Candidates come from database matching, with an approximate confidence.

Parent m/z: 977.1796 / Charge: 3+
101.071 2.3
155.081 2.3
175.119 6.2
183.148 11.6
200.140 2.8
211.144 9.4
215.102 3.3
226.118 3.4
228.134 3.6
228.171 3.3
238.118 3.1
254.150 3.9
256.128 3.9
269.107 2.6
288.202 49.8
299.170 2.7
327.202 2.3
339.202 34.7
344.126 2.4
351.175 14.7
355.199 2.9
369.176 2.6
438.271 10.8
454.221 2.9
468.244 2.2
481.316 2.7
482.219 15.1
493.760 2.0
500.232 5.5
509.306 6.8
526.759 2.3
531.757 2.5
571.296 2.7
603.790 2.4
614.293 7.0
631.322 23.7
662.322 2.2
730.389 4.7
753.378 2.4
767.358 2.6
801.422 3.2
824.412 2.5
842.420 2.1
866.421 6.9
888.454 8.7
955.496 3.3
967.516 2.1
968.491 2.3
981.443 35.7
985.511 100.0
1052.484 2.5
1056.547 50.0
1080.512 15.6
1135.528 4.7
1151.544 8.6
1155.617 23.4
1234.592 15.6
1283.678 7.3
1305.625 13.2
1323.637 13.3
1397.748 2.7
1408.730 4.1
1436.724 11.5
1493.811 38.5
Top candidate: VNHMPSTVDVATALPLQVAPSAVPMDLR (confidence 99%)
PTMs: none | Chemical formula: C128H213N35O39S2 | Monoisotopic mass: 2928.5201 Da | Precursor mass error: -1.1 ppm | Explained intensity: 92% | Bond coverage: 19 of 27 | Stretches of unproven order: V1-H3, P5-T7, T12-A13, P15-L16, P24-D26
Ion assignments:
imm(Q) 101.07
y1 175.12
int(LP-CO) 183.15
int(QV-CO) 200.14
int(LP) 211.14
int(VD) 215.10
int(QV) 228.13
int(APS-H2O) 238.12
int(APS) 256.13
int(HM) 269.11
y2 288.20
int(QVA) 299.17
int(PLQ) 339.20
int(PMD) 344.13
b3 351.18
int(VAPS) 355.20
int(PLQV) 438.27
a4 454.22
b4 482.22
int(PSTVD) 500.23
int(PLQVA) 509.31
b10-H2O 2+ 531.76
y5-NH3 614.29
y5 631.32
b13 2+ 662.32
y6 730.39
b7 767.36
y7 801.42
b8 866.42
y8 888.45
y9-H2O 967.52
y9-NH3 968.49
b9 981.44
y9 985.51
y10 1056.55
b10 1080.51
b11 1151.54
y11 1155.62
b12-H2O 1234.59
y12 1283.68
b13-H2O 1305.63
b13 1323.64
a14 1408.73
b14 1436.72
y14 1493.81

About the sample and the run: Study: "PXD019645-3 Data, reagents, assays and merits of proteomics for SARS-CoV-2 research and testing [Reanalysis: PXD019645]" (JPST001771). Sample details: material: cells. The digesting enzyme was trypsin. The mass spectrometer used for acquisition was Orbitrap Fusion Lumos.